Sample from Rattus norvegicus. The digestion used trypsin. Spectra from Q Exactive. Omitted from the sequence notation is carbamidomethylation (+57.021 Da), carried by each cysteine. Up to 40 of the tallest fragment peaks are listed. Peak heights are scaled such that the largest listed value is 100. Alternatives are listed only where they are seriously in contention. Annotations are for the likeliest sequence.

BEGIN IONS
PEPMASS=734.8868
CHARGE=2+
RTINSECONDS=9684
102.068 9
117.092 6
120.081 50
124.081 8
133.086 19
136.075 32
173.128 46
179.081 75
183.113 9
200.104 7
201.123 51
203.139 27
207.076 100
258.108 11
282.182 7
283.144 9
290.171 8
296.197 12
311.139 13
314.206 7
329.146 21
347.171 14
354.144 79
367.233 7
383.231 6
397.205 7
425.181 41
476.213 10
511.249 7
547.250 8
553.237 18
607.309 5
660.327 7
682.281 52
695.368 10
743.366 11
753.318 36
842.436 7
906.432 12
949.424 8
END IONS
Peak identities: y2 (203.14); y3 (290.17); b1 (207.08); b2 (354.14); b3 (425.18); b4 (553.24); b5 (682.28); b6 (753.32); a1 (179.08); internal TV-CO (173.13); internal TV-H2O (183.11); internal AQ (200.10); internal TV (201.12); internal QE (258.11); internal LTV-H2O (296.20); internal LTV (314.21); internal AQE (329.15); internal FAQ (347.17); internal FAQE (476.21); immonium F (120.08); immonium Y (136.08)
Assignment: [Carbamyl]-YFAQEALTVLSLA
Certainty: probable, 90%
Other contenders: nothing close
Modifications: carbamylation on the N-terminus | Elemental formula: C68H105N15O21 | Matched intensity: 81% | Bonds covered: 8 of 12 | Protein: Protein phosphatase 2 scaffold subunit A alpha (Ppp2r1a, A0ABK0LN53) | Protein positions: 581-593 | Taxon: Rattus norvegicus | Measured neutral mass: 1467.759 Da | Order taken from the database: L7-L10, L12-A13